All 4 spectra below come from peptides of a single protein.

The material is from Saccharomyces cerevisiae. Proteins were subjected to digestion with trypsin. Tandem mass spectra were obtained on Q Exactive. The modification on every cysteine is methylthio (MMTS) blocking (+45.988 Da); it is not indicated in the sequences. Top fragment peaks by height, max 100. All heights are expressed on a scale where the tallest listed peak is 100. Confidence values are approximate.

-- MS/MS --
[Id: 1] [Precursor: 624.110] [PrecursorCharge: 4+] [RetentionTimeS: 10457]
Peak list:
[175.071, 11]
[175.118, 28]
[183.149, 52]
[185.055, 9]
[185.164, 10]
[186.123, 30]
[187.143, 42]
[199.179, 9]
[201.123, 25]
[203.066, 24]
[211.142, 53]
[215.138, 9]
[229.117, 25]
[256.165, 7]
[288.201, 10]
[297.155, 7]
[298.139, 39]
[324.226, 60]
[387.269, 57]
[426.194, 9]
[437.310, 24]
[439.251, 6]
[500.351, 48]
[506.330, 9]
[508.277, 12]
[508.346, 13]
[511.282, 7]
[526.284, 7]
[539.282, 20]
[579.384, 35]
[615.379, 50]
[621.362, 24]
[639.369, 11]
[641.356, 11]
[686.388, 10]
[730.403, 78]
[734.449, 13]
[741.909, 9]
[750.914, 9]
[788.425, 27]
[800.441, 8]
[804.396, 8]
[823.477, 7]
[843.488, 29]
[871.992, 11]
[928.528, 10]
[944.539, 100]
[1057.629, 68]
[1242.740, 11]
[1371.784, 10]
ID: DSLPLLLAAVEEGKLTIDDIVLR
Match probability: 99%
Annotated peaks:
ion	m/z
a2	175.071
y1	175.118
int(LP-CO)	183.149
b2-H2O	185.055
int(GK)	186.123
int(LT-CO)	187.143
int(SL)	201.123
b2	203.066
int(LP)	211.142
int(LT)	215.138
int(VE)	229.117
int(LAA)	256.165
y2	288.201
b3-H2O	298.139
int(LPL)	324.226
y3	387.269
int(LPLL)	437.310
y4	500.351
b5-H2O	508.277
int(PLLLA)	508.346
b5	526.284
int(PLLLAA)	579.384
y5	615.379
b6-H2O	621.362
b6	639.369
y12++	686.388
y6	730.403
b7-H2O	734.449
y13-H2O++	741.909
y13++	750.914
y14++	800.441
b8	823.477
y7	843.488
y8	944.539
y9	1057.629
y11	1242.740
y12	1371.784

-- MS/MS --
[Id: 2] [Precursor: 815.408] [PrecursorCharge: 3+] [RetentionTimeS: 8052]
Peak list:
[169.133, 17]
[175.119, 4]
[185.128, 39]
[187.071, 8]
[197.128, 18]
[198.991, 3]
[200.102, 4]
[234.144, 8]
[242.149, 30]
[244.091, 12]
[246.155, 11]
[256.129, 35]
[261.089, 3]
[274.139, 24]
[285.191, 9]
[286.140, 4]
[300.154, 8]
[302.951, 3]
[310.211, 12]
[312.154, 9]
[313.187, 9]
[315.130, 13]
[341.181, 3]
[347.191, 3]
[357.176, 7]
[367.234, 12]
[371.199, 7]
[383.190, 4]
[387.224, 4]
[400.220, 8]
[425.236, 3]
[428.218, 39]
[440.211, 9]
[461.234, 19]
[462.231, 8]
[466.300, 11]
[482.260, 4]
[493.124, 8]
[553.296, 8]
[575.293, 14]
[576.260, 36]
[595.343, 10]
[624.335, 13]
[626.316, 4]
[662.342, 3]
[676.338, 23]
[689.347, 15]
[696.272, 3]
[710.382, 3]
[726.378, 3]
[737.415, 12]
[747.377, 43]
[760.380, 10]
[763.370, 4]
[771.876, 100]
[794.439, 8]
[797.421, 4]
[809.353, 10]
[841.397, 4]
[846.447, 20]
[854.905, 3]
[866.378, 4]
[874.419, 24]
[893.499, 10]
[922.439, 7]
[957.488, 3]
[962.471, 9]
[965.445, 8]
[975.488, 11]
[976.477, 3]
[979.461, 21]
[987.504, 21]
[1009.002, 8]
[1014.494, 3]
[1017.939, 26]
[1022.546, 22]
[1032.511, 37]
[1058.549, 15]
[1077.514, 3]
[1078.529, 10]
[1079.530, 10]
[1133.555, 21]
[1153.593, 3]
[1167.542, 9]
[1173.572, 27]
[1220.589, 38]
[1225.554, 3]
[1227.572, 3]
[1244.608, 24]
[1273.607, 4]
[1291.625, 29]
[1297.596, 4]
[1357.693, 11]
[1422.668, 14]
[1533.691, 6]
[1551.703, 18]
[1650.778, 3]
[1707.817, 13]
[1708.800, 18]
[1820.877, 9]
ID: LAGADPVLGVEMASTGEVATFGHSK
Match probability: 99%
Annotated peaks:
ion	m/z
b2	185.128
int(AGA)	200.102
y2	234.144
b3	242.149
int(GAD)	244.091
a4	285.191
int(GVE)	286.140
int(EVA)	300.154
int(PVL)	310.211
int(DPV)	312.154
b4	313.187
int(AGAD)	315.130
int(GEVA)	357.176
int(PVLG)	367.234
y3	371.199
int(ADPV)	383.190
a5	400.220
int(DPVL)	425.236
b5	428.218
int(PVLGV)	466.300
y5	575.293
int(PVLGVE)	595.343
b7	624.335
y6	676.338
b8	737.415
y7	747.377
b9	794.439
y8	846.447
b10	893.499
y9-H2O	957.488
y9	975.488
y20++	1009.002
y10-H2O	1014.494
b11	1022.546
y10	1032.511
y11	1133.555
b12	1153.593
y12	1220.589
y13-H2O	1273.607
y13	1291.625
y14	1422.668
y15-H2O	1533.691
y15	1551.703
y16	1650.778
y18	1820.877

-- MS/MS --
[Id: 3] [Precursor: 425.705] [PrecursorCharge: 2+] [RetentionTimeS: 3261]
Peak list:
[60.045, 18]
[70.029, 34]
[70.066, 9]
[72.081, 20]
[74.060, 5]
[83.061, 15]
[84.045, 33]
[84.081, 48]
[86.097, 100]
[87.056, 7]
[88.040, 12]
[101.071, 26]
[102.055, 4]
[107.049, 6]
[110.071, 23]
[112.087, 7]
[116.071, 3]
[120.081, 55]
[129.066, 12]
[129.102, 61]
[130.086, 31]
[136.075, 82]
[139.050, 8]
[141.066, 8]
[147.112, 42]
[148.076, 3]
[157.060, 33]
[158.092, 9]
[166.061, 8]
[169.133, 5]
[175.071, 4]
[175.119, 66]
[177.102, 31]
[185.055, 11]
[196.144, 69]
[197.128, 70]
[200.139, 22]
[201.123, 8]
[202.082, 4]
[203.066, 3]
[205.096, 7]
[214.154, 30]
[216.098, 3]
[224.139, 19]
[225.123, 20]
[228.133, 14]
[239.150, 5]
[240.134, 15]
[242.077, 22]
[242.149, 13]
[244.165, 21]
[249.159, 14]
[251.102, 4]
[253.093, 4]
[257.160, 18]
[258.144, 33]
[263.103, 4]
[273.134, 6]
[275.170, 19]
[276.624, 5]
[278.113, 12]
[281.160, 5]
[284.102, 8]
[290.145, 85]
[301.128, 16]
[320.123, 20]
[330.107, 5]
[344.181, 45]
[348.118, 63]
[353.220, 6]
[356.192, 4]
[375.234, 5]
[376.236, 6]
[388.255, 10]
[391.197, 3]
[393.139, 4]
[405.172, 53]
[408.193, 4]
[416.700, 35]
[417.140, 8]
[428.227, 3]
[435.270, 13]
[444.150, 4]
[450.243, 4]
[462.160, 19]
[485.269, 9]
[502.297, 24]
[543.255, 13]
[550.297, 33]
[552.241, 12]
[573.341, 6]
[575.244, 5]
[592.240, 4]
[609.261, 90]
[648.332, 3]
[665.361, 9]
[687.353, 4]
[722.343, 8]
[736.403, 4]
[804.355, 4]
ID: QLGFDDR
Match probability: 99%
Annotated peaks:
ion	m/z
immonium Q-NH3	84.045
immonium L/I	86.097
immonium D	88.040
a1	101.071
immonium R-NH3	112.087
immonium F	120.081
y1-NH3	158.092
y1	175.119
a2	214.154
b2-H2O	224.139
b2-NH3	225.123
b2	242.149
y4++	276.624
b3-H2O	281.160
y2	290.145
int(GFD)	320.123
y3	405.172
precursor-H2O++	416.700
b4-H2O	428.227
b5-H2O	543.255
y4	552.241
y5-NH3	592.240
y5	609.261
y6	722.343

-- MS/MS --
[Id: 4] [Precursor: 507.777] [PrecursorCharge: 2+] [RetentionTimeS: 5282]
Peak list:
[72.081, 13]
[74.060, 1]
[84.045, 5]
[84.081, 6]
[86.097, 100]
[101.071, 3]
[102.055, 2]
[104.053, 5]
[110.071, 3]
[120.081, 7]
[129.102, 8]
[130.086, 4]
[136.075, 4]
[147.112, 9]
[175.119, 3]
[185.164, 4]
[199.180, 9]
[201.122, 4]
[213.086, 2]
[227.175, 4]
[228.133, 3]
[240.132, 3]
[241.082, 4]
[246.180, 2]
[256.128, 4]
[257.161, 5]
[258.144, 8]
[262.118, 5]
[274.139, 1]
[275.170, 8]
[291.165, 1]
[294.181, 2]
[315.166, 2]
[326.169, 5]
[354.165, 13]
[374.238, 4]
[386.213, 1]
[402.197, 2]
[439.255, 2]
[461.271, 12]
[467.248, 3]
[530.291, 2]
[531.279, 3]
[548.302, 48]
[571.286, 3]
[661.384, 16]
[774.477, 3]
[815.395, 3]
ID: (-17.03)-QELLSSVQK
Match probability: 99%
Annotated peaks:
ion	m/z
immonium V	72.081
a1	84.045
immonium K-NH3	84.081
immonium L/I	86.097
immonium Q	101.071
immonium E	102.055
y1-H2O	129.102
y1-NH3	130.086
y1	147.112
int(LL-CO)	199.180
int(LS)	201.122
a2	213.086
int(LL)	227.175
int(VQ)	228.133
b2	241.082
int(SSV-H2O)	256.128
y2-H2O	257.161
y2-NH3	258.144
int(SSV)	274.139
y2	275.170
int(SVQ)	315.166
a3	326.169
b3	354.165
y3	374.238
int(SSVQ)	402.197
a4	439.255
y4	461.271
b4	467.248
y5-H2O	530.291
y5-NH3	531.279
y5	548.302
y6	661.384

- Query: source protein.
  Multifunctional protein URA2 (URA2, P07259).